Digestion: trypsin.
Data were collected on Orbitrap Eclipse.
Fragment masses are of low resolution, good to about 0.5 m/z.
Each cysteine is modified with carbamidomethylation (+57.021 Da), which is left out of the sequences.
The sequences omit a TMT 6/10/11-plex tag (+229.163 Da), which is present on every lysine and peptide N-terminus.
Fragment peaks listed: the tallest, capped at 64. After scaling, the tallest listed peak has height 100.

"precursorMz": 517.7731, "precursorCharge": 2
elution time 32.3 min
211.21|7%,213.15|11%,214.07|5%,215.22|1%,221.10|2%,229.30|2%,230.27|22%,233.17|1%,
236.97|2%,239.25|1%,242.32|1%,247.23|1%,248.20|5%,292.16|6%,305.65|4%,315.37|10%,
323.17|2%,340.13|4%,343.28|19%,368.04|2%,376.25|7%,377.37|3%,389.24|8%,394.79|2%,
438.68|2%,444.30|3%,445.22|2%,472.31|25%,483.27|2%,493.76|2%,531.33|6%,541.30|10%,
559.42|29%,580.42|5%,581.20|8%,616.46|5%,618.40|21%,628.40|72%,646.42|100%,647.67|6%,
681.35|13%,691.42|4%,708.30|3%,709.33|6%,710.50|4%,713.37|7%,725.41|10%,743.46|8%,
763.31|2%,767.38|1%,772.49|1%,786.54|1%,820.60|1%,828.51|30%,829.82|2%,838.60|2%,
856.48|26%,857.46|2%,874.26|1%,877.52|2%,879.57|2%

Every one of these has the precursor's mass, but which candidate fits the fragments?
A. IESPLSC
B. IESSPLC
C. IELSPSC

Choose B, IESSPLC. Count of matched b and y ions: 4 for A, 8 for B and 3 for C.

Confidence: secure, 99%
Identified fragments: 292.16: y2+ | 389.24: y3+ | 343.28: b1+ | 472.31: b2+ | 559.42: b3+ | 646.42: b4+ | 743.46: b5+ | 856.48: b6+ | 541.30: b3-H2O+ | 628.40: b4-H2O+ | 725.41: b5-H2O+ | 315.37: a1+ | 444.30: a2+ | 531.33: a3+ | 618.40: a4+ | 828.51: a6+ | 857.46: b6+ 13C